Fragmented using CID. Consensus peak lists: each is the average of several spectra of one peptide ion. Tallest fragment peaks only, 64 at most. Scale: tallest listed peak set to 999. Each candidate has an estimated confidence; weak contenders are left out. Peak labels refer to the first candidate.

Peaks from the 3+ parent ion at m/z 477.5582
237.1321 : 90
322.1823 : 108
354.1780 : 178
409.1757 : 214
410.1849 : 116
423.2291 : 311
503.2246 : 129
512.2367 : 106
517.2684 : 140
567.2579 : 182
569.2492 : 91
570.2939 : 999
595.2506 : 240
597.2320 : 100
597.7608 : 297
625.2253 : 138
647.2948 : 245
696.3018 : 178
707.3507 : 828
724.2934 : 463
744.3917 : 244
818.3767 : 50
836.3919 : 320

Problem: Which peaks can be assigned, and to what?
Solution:
b2: 237.1321
y2: 322.1823
y5^2+: 354.1780
b4: 409.1757
y6-17^2+: 410.1849
y3: 423.2291
y7-17^2+: 503.2246
a5: 567.2579
y8^2+: 569.2492
y4: 570.2939
b5: 595.2506
y9^2+: 597.7608
y10^2+: 647.2948
a6: 696.3018
y5: 707.3507
b6: 724.2934
y6-18: 818.3767
y6: 836.3919

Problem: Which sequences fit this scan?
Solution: HVGDWEHFTFR [99%]